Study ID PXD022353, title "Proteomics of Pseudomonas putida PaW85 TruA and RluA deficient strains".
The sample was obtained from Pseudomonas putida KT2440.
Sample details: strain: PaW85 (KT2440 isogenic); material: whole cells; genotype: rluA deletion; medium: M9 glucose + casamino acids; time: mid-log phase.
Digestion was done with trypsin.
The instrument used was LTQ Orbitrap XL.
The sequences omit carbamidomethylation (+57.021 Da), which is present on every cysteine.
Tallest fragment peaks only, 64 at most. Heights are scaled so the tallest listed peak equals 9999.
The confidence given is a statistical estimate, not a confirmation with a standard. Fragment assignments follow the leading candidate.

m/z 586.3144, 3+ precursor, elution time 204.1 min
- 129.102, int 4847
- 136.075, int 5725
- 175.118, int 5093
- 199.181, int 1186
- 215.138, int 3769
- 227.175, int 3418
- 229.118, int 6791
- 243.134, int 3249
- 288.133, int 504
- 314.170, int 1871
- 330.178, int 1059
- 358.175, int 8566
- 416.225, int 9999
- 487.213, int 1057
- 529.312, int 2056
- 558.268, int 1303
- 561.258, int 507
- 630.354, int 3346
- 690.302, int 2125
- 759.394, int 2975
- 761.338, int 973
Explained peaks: y1 +R (175.118), y4 +GSP (416.225), y5 +L (529.312), y6 +T (630.354), y7 +E (759.394), b2 +LE (243.134), b3 +A (314.170), a2 (215.138), internal IL-CO (199.181), internal IL (227.175)
Rank 1: LEAILESEIETLGSPR (0.90)
Mods: none; Molecular formula: C76H129N19O28; Theoretical neutral mass: 1755.9254 Da; Precursor mass error: -2.3 ppm; Matched intensity: 52%; Bond coverage: 7 of 15; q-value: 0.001; Protein: Transposase (PP_1865, Q877V8); Species: Pseudomonas putida; Residues whose order the peaks leave open: L1-E2, I4-I9, G13-P15